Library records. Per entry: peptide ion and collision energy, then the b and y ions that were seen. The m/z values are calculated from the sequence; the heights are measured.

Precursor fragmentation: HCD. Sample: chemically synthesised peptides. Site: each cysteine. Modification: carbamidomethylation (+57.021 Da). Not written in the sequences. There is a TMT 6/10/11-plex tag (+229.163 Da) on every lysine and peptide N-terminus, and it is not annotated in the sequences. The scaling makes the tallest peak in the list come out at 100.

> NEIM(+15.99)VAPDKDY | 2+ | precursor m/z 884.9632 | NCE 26
473.256, 33.3% b2+
586.340, 33.3% b3+
654.366, 66.7% y3+
736.913, 16.7% b9++
794.426, 100.0% b10++
832.444, 33.3% b5+
866.446, 100.0% y5+
903.481, 50.0% b6+
937.483, 66.7% y6+
1036.551, 33.3% y7+
1115.560, 50.0% b8+
1183.587, 33.3% y8+

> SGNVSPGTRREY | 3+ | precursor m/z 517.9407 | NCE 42
182.081, 1.0% y1+
317.202, 4.0% b1+
374.224, 13.0% b2+
439.728, 3.0% y7++
467.225, 3.0% y3+
488.267, 100.0% b3+
532.778, 1.0% y9++
587.335, 29.0% b4+
618.310, 8.0% y11++
674.367, 11.0% b5+
781.395, 1.0% y6+
878.448, 3.0% y7+
965.480, 2.0% y8+

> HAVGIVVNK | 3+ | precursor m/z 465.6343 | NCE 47
184.118, 10.0% b1++
219.637, 7.0% b2++
269.171, 4.0% b3++
297.682, 14.0% b4++
367.229, 100.0% b1+
376.276, 33.0% y1+
438.266, 88.0% b2+
490.319, 58.0% y2+
537.335, 38.0% b3+
589.387, 24.0% y3+
594.356, 89.0% b4+
688.456, 4.0% y4+
707.440, 11.0% b5+

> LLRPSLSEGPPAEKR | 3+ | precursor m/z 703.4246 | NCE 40
175.119, 75.0% y1+
266.692, 41.0% y2++
306.723, 11.0% b3++
331.213, 5.0% y3++
343.254, 57.0% b1+
398.766, 6.0% b5++
415.258, 6.0% y5++
456.338, 24.0% b2+
463.785, 27.0% y6++
492.295, 100.0% y7++
498.824, 11.0% b7++
532.377, 32.0% y2+
556.817, 6.0% y8++
563.345, 29.0% b8++
591.856, 34.0% b9++
600.333, 5.0% y9++
612.439, 18.0% b3+
640.382, 28.0% b10++
656.875, 4.0% y10++
688.909, 6.0% b11++
700.391, 4.0% y11++
724.427, 12.0% b12++
732.457, 5.0% y4+
748.917, 44.0% y12++
788.948, 15.0% b13++
826.968, 5.0% y13++
829.509, 33.0% y5+
883.510, 7.0% y14++
926.562, 22.0% y6+
967.577, 79.0% b14++
983.584, 40.0% y7+
996.640, 7.0% b7+
1112.626, 11.0% y8+
1125.683, 37.0% b8+
1182.704, 29.0% b9+
1199.658, 16.0% y9+
1312.742, 4.0% y10+
1399.774, 3.0% y11+
1496.827, 19.0% y12+
1576.890, 16.0% b13+

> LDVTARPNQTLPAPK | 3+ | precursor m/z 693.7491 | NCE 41
237.168, 5.0% y2++
343.254, 14.0% b1+
376.276, 25.0% y1+
443.271, 4.0% b6++
458.281, 35.0% b2+
473.328, 100.0% y2+
544.366, 10.0% y3+
548.819, 3.0% b8++
557.350, 13.0% b3+
612.849, 2.0% b9++
641.418, 44.0% y4+
658.397, 15.0% b4+
663.372, 13.0% b10++
711.425, 4.0% y11++
719.914, 9.0% b11++
729.434, 10.0% b5+
754.502, 5.0% y5+
761.949, 4.0% y12++
768.441, 6.0% b12++
803.959, 6.0% b13++
811.483, 11.0% y13++
855.550, 2.0% y6+
868.996, 6.0% y14++
1096.631, 2.0% b8+
1097.652, 2.0% y8+
1194.704, 3.0% y9+
1325.737, 2.0% b10+
1438.822, 2.0% b11+
1606.911, 2.0% b13+

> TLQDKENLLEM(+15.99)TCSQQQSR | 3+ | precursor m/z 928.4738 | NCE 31
175.119, 28.6% y1+
331.218, 28.6% b1+
444.302, 14.3% b2+
587.348, 42.8% b6++
644.369, 71.4% b7++
687.387, 85.7% b4+
700.911, 100.0% b8++
733.359, 14.3% y6+
757.453, 100.0% b9++
821.974, 100.0% b10++
893.389, 28.6% y7+
895.492, 28.6% b11++
994.437, 28.6% y8+
1049.017, 42.8% y15++
1141.472, 28.6% y9+
1270.515, 28.6% y10+